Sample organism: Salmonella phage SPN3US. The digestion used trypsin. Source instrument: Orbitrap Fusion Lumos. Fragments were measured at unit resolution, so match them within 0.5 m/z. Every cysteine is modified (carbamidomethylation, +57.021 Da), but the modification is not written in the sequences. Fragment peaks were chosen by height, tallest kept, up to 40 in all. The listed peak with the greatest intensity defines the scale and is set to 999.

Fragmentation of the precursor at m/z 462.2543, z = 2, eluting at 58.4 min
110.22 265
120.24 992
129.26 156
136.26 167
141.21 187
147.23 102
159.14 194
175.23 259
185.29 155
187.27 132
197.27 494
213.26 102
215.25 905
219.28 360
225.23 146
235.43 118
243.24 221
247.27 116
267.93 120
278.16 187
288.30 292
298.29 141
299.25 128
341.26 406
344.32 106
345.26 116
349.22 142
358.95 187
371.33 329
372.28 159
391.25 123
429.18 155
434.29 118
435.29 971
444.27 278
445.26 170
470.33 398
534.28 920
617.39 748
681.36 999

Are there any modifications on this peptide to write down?
Yes. Modification list: oxidation on M5.

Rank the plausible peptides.
ELFVM(+15.99)LR (0.98)

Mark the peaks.
y1+ +R at 175.23 | y2+ +L at 288.30 | y3+ +M(+15.99) at 435.29 | y4+ +V at 534.28 | y4++ at 267.93 | y5+ +F at 681.36 | y5++ at 341.26 | b2+ +EL at 243.24 | b2-H2O+ at 225.23 | a2+ at 215.25 | immonium F at 120.24

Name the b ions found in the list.
b2.